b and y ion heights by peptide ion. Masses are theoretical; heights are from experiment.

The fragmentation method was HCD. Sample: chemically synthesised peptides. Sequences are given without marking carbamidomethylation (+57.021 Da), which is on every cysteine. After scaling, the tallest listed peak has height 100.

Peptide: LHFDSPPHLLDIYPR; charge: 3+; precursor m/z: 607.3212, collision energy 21
251.150 / 58% [b2] | 272.172 / 2% [y2] | 349.169 / 1% [b6 2+] | 398.219 / 8% [b3] | 435.235 / 3% [y3] | 466.225 / 23% [b8 2+] |
513.246 / 8% [b4] | 522.767 / 18% [b9 2+] | 548.319 / 9% [y4] | 562.317 / 1% [y9 2+] | 579.309 / 10% [b10 2+] | 600.278 / 3% [b5] |
610.843 / 14% [y10 2+] | 636.822 / 11% [b11 2+] | 654.359 / 25% [y11 2+] | 663.346 / 10% [y5] | 693.364 / 3% [b12 2+] | 711.872 / 14% [y12 2+] |
776.430 / 15% [y6] | 785.407 / 100% [y13 2+] | 794.383 / 2% [b7] | 889.514 / 8% [y7] | 1026.573 / 1% [y8]

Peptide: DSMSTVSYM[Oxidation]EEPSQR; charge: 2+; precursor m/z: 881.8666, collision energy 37
175.119 / 18% [y1] | 203.066 / 17% [b2] | 303.178 / 3% [y2] | 334.107 / 9% [b3] | 390.210 / 3% [y3] | 421.139 / 3% [b4] |
487.262 / 100% [y4] | 616.305 / 27% [y5] | 745.348 / 19% [y6] | 892.383 / 10% [y7] | 1055.446 / 11% [y8] | 1142.478 / 28% [y9] |
1241.547 / 10% [y10] | 1342.594 / 2% [y11]

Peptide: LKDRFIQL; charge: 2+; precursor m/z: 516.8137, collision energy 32
132.102 / 20% [y1] | 242.186 / 7% [b2] | 260.160 / 16% [y2] | 330.695 / 8% [b5 2+] | 357.213 / 5% [b3] | 373.245 / 65% [y3] |
387.237 / 20% [b6 2+] | 451.266 / 34% [b7 2+] | 460.272 / 39% [y7 2+] | 513.314 / 11% [b4] | 660.383 / 44% [b5] | 676.414 / 15% [y5] |
773.467 / 61% [b6] | 791.441 / 100% [y6] | 901.525 / 28% [b7] | 919.536 / 33% [y7]